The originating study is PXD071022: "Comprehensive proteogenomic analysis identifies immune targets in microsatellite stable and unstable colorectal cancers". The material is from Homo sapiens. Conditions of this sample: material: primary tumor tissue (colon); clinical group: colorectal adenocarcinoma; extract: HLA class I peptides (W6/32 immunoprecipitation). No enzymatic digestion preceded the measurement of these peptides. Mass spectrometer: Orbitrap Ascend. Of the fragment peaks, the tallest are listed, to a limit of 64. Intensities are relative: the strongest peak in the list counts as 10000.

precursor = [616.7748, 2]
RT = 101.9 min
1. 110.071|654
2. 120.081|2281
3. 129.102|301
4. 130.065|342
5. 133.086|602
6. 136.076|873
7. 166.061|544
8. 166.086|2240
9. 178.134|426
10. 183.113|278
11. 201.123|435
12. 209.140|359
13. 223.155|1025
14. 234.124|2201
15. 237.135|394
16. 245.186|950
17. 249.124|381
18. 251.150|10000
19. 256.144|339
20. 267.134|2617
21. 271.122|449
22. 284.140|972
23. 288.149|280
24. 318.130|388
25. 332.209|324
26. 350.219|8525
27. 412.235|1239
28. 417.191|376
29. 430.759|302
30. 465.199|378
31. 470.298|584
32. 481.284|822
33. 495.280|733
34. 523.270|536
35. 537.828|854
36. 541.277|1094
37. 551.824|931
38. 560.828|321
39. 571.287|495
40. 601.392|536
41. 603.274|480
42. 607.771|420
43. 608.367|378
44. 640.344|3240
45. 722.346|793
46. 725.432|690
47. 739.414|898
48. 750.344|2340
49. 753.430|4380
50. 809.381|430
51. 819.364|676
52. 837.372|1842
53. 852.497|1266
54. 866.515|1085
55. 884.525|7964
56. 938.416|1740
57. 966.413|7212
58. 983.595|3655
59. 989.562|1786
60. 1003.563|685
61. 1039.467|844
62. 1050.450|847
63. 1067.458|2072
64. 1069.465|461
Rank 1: MREWFSETF (very strong)
Molecular formula: C57H77N13O16S
Monoisotopic mass: 1231.5332 Da
Mass error: +1.5 ppm
Intensity explained: 30%
Bond coverage: 7 of 8
Protein match: Apolipoprotein C-I (APOC1, P02654)
Location: 64-72
Species: Homo sapiens
Residues the ladder does not order: M1-R2
Annotated peaks:
1. 110.071|654 [unknown]
2. 120.081|2281 [immonium F]
3. 129.102|301 [unknown]
4. 130.065|342 [unknown]
5. 133.086|602 [unknown]
6. 136.076|873 [unknown]
7. 166.061|544 [unknown]
8. 166.086|2240 [y1]
9. 178.134|426 [unknown]
10. 183.113|278 [unknown]
11. 201.123|435 [unknown]
12. 209.140|359 [unknown]
13. 223.155|1025 [unknown]
14. 234.124|2201 [unknown]
15. 237.135|394 [unknown]
16. 245.186|950 [unknown]
17. 249.124|381 [y2-18]
18. 251.150|10000 [unknown]
19. 256.144|339 [unknown]
20. 267.134|2617 [y2]
21. 271.122|449 [b2-17]
22. 284.140|972 [unknown]
23. 288.149|280 [b2]
24. 318.130|388 [internal SET]
25. 332.209|324 [unknown]
26. 350.219|8525 [unknown]
27. 412.235|1239 [unknown]
28. 417.191|376 [b3]
29. 430.759|302 [unknown]
30. 465.199|378 [y4-18]
31. 470.298|584 [unknown]
32. 481.284|822 [unknown]
33. 495.280|733 [unknown]
34. 523.270|536 [unknown]
35. 537.828|854 [unknown]
36. 541.277|1094 [unknown]
37. 551.824|931 [unknown]
38. 560.828|321 [unknown]
39. 571.287|495 [unknown]
40. 601.392|536 [unknown]
41. 603.274|480 [b4]
42. 607.771|420 [precursor-18^2]
43. 608.367|378 [unknown]
44. 640.344|3240 [unknown]
45. 722.346|793 [a5]
46. 725.432|690 [unknown]
47. 739.414|898 [unknown]
48. 750.344|2340 [b5]
49. 753.430|4380 [unknown]
50. 809.381|430 [a6]
51. 819.364|676 [b6-18]
52. 837.372|1842 [b6]
53. 852.497|1266 [unknown]
54. 866.515|1085 [unknown]
55. 884.525|7964 [unknown]
56. 938.416|1740 [a7]
57. 966.413|7212 [b7]
58. 983.595|3655 [unknown]
59. 989.562|1786 [unknown]
60. 1003.563|685 [unknown]
61. 1039.467|844 [a8]
62. 1050.450|847 [unknown]
63. 1067.458|2072 [b8]
64. 1069.465|461 [unknown]
Probable second peptide in the scan: LHVPWKEVLL (2+, m/z 617.37): 245.186 y2 | 251.150 b2 | 350.219 b3 | 601.392 y5 | 884.525 y7 | 983.595 y8 | 989.562 b8